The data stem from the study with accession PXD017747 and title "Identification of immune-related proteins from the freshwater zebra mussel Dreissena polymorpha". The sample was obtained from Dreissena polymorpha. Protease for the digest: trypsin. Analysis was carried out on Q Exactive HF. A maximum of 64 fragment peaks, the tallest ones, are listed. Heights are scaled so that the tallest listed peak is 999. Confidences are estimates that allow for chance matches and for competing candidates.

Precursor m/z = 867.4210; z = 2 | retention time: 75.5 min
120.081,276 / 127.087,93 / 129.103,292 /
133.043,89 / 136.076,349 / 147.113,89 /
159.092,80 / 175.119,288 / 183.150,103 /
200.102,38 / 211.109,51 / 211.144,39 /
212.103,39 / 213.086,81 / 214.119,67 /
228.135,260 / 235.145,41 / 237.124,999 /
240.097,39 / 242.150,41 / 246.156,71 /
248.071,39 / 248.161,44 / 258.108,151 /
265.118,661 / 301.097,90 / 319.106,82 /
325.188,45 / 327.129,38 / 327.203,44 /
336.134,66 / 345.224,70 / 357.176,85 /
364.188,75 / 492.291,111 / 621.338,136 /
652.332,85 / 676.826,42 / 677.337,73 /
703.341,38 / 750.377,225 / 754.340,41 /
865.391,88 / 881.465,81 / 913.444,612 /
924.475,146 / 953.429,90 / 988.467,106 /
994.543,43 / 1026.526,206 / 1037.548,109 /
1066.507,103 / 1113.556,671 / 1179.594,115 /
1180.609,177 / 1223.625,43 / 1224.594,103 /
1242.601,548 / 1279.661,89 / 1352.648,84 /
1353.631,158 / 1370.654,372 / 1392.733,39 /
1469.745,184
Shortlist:
1) TYVQESIYEEFVAR - 99%
Modifications: none
Precursor error: -1.9 ppm
Share of listed intensity explained: 69%
Bonds covered: 12 of 13
Residues whose order the peaks leave open: T1-Y2
Peak annotations: a2+ 237.124; y9+ 1113.556; b2+ 265.118; y7+ 913.444; y10+ 1242.601; y11+ 1370.654; imm(Y) 136.076; y1+ 175.119; imm(F) 120.081; internal VQ 228.135; y6+ 750.377; y8+ 1026.526; y12+ 1469.745; y11-NH3+ 1353.631; internal QE 258.108; y5+ 621.338; y4+ 492.291; y10-H2O+ 1224.594; internal VQE 357.176; y11-H2O+ 1352.648; b3+ 364.188; y2+ 246.156; y3+ 345.224; y11-H2O++ 676.826; internal QE-H2O 240.097